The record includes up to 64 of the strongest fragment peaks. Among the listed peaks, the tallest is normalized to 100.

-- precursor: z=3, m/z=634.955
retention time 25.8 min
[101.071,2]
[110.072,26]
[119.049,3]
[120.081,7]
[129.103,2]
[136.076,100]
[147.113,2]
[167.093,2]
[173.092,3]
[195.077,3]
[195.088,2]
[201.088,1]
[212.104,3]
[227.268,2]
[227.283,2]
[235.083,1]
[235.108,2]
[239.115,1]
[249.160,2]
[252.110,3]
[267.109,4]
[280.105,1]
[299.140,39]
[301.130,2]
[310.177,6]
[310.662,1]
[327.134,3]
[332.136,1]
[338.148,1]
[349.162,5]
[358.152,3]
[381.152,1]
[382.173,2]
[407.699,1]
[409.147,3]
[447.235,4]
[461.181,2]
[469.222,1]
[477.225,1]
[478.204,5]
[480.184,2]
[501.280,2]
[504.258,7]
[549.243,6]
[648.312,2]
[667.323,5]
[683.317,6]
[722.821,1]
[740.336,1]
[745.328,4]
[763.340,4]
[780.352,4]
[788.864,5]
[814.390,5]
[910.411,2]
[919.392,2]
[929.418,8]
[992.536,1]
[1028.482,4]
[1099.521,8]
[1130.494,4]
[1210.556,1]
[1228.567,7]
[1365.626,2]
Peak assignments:
Y immonium 136.076
a2 299.140
H immonium 110.072
y7 929.418
y9 1099.521
F immonium 120.081
y4 504.258
y10 1228.567
y2 310.177
internal-PNHEA 549.243
y11 2+ 683.317
y5 667.323
y6 814.390
internal-PNH 349.162
internal-PNHE 478.204
y13 2+ 788.864
y8 1028.482
internal-HE 267.109
y3 447.235
y13-NH3 2+ 780.352
internal-YGH 358.152
b2 327.134
internal-PN 212.104
internal-NH 252.110
internal-EA-CO 173.092
internal-GH 195.088
y1-H2O 129.103
y1 147.113
internal-HY 301.130
internal-GH-CO 167.093
y11 1365.626
internal-PNHEAV 648.312
y10-H2O 1210.556
internal-HE-CO 239.115
internal-EA 201.088
y6 2+ 407.699
y12 2+ 740.336
b5 2+ 338.148
internal-NHE 381.152
Interpretation: YYPNHEAVDFYGHYK
Estimated probability: 99%
Elemental formula: C91H115N21O25
Theoretical neutral mass: 1901.8373 Da
Precursor neutral mass: 1901.843 Da

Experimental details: The proteins were cleaved with trypsin. Fragmentation method: HCD.